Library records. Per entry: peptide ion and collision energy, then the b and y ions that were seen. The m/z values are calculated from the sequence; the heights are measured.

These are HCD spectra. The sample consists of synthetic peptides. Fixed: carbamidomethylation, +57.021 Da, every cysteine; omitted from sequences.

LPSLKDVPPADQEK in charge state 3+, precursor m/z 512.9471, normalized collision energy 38
687.331	100% y6
784.384	64% y7
392.695	28% y7^2
590.278	21% y5
519.241	17% y4
344.169	16% y6^2
298.176	11% b3
654.382	10% b6
404.214	9% y3
211.144	8% b2
753.451	8% b7
147.113	7% y1
276.155	6% y2
998.479	5% y9
883.452	5% y8
712.375	3% y13^2
411.260	3% b4
1126.574	3% y10
563.791	1% y10^2
539.355	1% b5
663.849	1% y12^2
620.333	1% y11^2
270.181	1% b5^2

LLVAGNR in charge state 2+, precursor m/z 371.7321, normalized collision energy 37
516.289	100% y5
417.220	72% y4
175.119	31% y1
227.175	26% b2
346.183	21% y3
629.373	18% y6
289.162	3% y2
326.244	1% b3

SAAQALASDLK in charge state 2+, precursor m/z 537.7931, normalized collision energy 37
159.076	100% b2
717.414	91% y7
260.197	60% y2
533.293	56% y5
646.377	54% y6
462.256	36% y4
230.114	28% b3
916.510	20% y9
147.113	20% y1
375.224	15% y3
845.473	15% y8
429.209	7% b5
358.172	7% b4
323.692	2% y6^2
542.293	2% b6
987.547	1% y10
423.240	1% y8^2

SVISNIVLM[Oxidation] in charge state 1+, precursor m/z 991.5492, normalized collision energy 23
614.351	100% b6
713.419	96% b7
826.503	54% b8
692.365	22% y6
501.267	17% b5
378.206	17% y3
805.449	16% y7
491.290	15% y4
279.137	14% y2
605.333	13% y5
166.053	4% y1
300.192	2% b3
387.224	2% b4
187.108	1% b2

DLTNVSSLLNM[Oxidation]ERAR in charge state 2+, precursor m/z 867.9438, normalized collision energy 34
175.119	100% y1
229.118	90% b2
810.430	63% y14^2
402.257	56% y3
543.277	54% b5
330.166	52% b3
444.209	47% b4
246.156	37% y2
753.888	12% y13^2
830.425	12% b8
531.300	11% y4
630.309	10% b6
792.378	9% y6
1192.610	8% y10
596.809	6% y10^2
553.293	6% y9^2
703.364	5% y12^2
646.343	5% y11^2
943.509	5% b9
717.341	5% b7
509.777	4% y8^2
905.462	4% y7
678.335	3% y5
1105.578	3% y9

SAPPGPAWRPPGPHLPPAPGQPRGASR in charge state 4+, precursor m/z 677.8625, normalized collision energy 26
818.440	100% y24^3
595.823	43% y12^2
767.082	23% y22^3
786.089	22% y23^3
256.129	14% b3
850.791	9% y25^3
159.076	7% b2
397.551	6% y12^3
759.902	4% b15^2
547.297	4% y11^2
410.203	4% b5
175.119	4% y1
652.365	4% y13^2
711.052	3% y20^3
649.026	3% y19^3
703.360	3% b14^2
353.182	3% b4
596.992	2% y18^3
578.293	2% b7
720.895	2% y14^2
322.185	1% y6^2

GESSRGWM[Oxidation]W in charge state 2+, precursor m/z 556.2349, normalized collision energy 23
907.373	100% b8
205.097	64% y1
925.398	53% y7
454.190	53% b8^2
760.337	39% b7
352.133	34% y2
187.071	29% b2
463.203	24% y7^2
517.237	12% b5
838.366	11% y6
538.212	9% y3
574.258	5% b6
274.103	5% b3
595.233	4% y4
751.334	4% y5
527.724	3% y8^2
380.672	3% b7^2

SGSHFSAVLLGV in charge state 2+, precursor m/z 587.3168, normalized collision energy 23
886.442	100% b9
443.725	36% b9^2
773.358	36% b8
999.526	34% b10
175.108	33% y2
500.267	26% b10^2
288.192	26% y3
528.777	22% b11^2
1056.547	11% b11
401.276	7% y4
118.086	4% y1
674.289	4% b7
387.182	3% b8^2
515.290	2% y10^2
516.220	1% b5
603.252	1% b6
369.152	1% b4

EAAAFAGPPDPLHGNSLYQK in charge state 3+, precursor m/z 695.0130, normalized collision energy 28
761.886	100% y14^2
797.405	84% y15^2
733.375	80% y13^2
870.939	46% y16^2
272.124	24% b3
906.457	16% y17^2
201.087	15% b2
343.161	13% b4
578.809	13% y10^2
1156.611	11% y10
941.976	9% y18^2
490.230	9% b5
684.849	9% y12^2
809.415	8% y7
561.267	6% b6
275.171	6% y2
147.113	5% y1
1368.691	5% y12
946.474	5% y8
438.235	4% y3
618.288	3% b7
473.741	3% y8^2
638.351	2% y5
715.341	2% b8
752.394	2% y6
1271.638	1% y11

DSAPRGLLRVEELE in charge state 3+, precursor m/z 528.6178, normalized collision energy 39
662.354	100% b12^2
148.060	58% y1
597.833	36% b11^2
691.394	10% y12^2
483.778	9% b9^2
718.896	7% b13^2
655.875	7% y11^2
203.066	6% b2
261.145	5% y2
533.312	3% b10^2
734.910	2% y13^2
810.447	2% b8
697.363	1% b7
527.257	1% b5
607.349	1% y10^2
1057.589	1% y9